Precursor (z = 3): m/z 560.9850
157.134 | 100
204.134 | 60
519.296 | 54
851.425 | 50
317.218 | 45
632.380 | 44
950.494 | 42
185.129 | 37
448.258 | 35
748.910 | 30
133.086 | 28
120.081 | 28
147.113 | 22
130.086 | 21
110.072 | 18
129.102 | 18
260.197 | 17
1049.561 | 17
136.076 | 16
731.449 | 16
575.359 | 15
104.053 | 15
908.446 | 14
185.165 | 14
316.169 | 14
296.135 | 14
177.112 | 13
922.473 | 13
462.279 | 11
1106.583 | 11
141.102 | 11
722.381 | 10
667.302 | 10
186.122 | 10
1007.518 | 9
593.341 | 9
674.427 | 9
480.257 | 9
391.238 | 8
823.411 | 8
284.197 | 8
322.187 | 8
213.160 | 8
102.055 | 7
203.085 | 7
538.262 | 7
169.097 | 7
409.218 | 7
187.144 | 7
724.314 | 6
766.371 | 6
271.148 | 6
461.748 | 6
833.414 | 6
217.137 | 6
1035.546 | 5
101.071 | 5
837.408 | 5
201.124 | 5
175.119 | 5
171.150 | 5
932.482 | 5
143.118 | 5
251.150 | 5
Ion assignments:
m/z 157.13: a2
m/z 519.30: y4
m/z 851.43: b8
m/z 632.38: y5
m/z 950.49: b9
m/z 185.13: b2
m/z 448.26: y3
m/z 748.91: y13++
m/z 147.11: y1
m/z 130.09: y1-NH3
m/z 110.07: imm(H)
m/z 129.10: y1-H2O
m/z 260.20: y2
m/z 1049.56: b10
m/z 731.45: y6
m/z 104.05: imm(M)
m/z 185.17: int. VL-CO
m/z 296.14: int. TGH
m/z 722.38: b7
m/z 593.34: b6
m/z 480.26: b5
m/z 284.20: int. VLA
m/z 213.16: int. VL
m/z 102.06: imm(E)
m/z 409.22: int. LTGH
m/z 833.41: b8-H2O
m/z 932.48: b9-H2O
m/z 251.15: int. HL
Likeliest peptide: ALTGHLEEVVLAM[+57.0215]LK
Confidence: moderate
Observed mass: 1679.933 Da

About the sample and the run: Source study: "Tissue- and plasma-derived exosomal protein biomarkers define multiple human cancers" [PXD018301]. Species listed for the study: Homo sapiens and Mus musculus. Conditions of this sample: strain: 4T1 (breast cancer cell line); material: exosomes from cell culture supernatant; extract: sequential ultracentrifugation, tryptic digest. The proteins were cleaved with trypsin. Spectra were acquired by HCD fragmentation.